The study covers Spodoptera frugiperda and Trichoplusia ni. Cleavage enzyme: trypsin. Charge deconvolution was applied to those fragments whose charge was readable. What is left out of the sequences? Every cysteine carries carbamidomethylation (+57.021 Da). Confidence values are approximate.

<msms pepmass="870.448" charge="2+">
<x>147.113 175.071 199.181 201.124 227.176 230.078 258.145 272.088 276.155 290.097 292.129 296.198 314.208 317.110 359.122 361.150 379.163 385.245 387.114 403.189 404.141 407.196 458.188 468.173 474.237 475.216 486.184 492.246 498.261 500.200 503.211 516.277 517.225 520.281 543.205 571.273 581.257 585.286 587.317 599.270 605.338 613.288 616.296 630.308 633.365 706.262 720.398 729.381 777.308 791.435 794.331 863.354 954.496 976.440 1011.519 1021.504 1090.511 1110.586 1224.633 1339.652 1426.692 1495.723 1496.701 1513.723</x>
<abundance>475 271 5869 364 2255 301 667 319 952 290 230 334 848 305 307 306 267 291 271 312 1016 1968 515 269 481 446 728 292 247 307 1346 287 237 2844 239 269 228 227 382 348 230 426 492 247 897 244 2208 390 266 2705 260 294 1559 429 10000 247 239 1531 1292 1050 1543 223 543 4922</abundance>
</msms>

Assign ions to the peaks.
147.11 y1 +K
276.16 y2 +E
407.20 y3 +M
520.28 y4 +L
633.37 y5 +I
720.40 y6 +S
791.44 y7 +A
954.50 y8 +Y
1011.52 y9 +G
1110.59 y10 +V
1224.63 y11 +N
1339.65 y12 +D
1426.69 y13 +S
1513.72 y14 +S
227.18 b2 +LI
314.21 b3 +S
630.31 b6 +SDN
729.38 b7 +V
258.15 y2-H2O
1495.72 y14-H2O
1496.70 y14-NH3
296.20 b3-H2O
498.26 b5-H2O
613.29 b6-NH3
1090.51 b11-NH3
199.18 a2
175.07 internal-SS
201.12 internal-IS
230.08 internal-DN
272.09 internal-SSD-H2O
290.10 internal-SSD
292.13 internal-GYA
317.11 internal-SDN
379.16 internal-GYAS
385.25 internal-ASIL
404.14 internal-SSDN

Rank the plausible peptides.
LISSDNVGYASILMEK
Match probability: 0.99

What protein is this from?
Neutral ceramidase (LOC113497718, A0A7E5VXZ3, Trichoplusia ni), residues 231 to 246.

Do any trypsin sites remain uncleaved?
None.

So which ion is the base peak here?
m/z 1011.519 corresponds to y9, i.e. the last 9 residues (GYASILMEK), charge 1+.

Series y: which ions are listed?
y1, y2, y3, y4, y5, y6, y7, y8, y9, y10, y11, y12, y13 and y14.